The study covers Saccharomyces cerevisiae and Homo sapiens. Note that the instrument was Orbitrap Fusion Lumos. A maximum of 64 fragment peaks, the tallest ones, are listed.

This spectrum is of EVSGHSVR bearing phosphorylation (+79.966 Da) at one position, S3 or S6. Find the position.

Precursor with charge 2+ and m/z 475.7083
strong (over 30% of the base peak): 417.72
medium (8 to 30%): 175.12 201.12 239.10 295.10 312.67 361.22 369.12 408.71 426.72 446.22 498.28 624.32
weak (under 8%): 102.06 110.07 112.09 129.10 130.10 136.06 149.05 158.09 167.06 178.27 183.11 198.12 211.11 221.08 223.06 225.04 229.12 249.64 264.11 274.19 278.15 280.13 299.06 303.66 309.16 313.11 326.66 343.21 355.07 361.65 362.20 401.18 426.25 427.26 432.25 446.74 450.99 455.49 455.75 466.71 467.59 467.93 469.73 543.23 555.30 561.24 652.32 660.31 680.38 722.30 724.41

Placement on S3 fits y4^2 at 249.64, y3 at 361.22 and y4 at 498.28; placement on S6 does not. It is on S3, making the peptide EVS[Phospho]GHSVR.

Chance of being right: 0.99
Interpreted peaks:
- y1, 175.12
- y2, 274.19
- y3, 361.22
- y4, 498.28
- y4^2, 249.64
- y5, 555.30
- y5^2, 278.15
- y6, 722.30
- y6^2, 361.65
- b2, 229.12
- y1-NH3, 158.09
- y3-H2O, 343.21
- y6-H3PO4, 624.32
- y6-H3PO4^2, 312.67
- y7-H3PO4^2, 362.20
- b2-H2O, 211.11
- a1, 102.06
- a2, 201.12
- parent-H3PO4^2, 426.72
- parent-H2O^2, 466.71
- immonium H, 110.07
- immonium R-NH3, 112.09